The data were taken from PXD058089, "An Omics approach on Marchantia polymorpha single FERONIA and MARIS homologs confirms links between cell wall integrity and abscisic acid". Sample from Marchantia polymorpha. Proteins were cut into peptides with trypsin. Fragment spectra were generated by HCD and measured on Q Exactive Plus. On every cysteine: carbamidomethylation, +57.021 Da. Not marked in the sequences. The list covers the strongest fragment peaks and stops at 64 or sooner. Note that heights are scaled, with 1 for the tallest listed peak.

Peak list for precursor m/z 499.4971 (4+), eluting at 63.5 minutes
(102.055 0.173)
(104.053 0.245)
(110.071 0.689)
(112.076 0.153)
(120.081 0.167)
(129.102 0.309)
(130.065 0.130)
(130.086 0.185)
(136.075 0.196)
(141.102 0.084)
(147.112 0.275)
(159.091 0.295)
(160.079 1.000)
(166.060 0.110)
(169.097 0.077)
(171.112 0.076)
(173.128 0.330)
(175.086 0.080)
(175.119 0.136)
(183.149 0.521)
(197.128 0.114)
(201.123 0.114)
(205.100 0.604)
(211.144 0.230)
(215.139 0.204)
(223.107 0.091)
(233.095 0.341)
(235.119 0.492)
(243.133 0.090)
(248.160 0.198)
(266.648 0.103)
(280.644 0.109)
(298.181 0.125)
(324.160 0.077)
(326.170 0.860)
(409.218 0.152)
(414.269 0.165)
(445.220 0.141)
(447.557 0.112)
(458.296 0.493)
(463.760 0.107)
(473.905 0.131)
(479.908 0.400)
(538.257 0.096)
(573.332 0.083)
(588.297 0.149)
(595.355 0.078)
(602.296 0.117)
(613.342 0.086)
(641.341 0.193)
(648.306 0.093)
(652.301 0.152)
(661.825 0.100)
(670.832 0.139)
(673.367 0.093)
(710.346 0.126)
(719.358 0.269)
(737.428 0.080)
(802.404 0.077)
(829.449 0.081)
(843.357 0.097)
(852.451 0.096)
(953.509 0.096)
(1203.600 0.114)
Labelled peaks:
immonium M	104.053
immonium H	110.071
y(1)-H2O	129.102
y(1)-NH3	130.086
immonium Y	136.075
y(1)	147.112
a(2)	205.100
b(2)	233.095
y(2)	248.160
y(5)++	298.181
int PID	326.170
y(12)+++	447.557
y(4)	458.296
y(13)+++	479.908
y(16)+++	588.297
y(5)	595.355
y(11)++	602.296
y(12)-H2O++	661.825
y(12)++	670.832
y(13)-H2O++	710.346
y(13)++	719.358
y(7)	737.428
y(8)	852.451
y(9)	953.509
y(11)	1203.600
Best candidate: MTPIDPHSYTDAAHPLTK
Assignment confidence: firm, 99%
Chemical formula: C88H135N23O28S | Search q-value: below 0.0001 | Neutral mass: 1993.959 Da | Residues whose order the peaks leave open: M1-T2, P3-D5, S8-Y9, P15-L16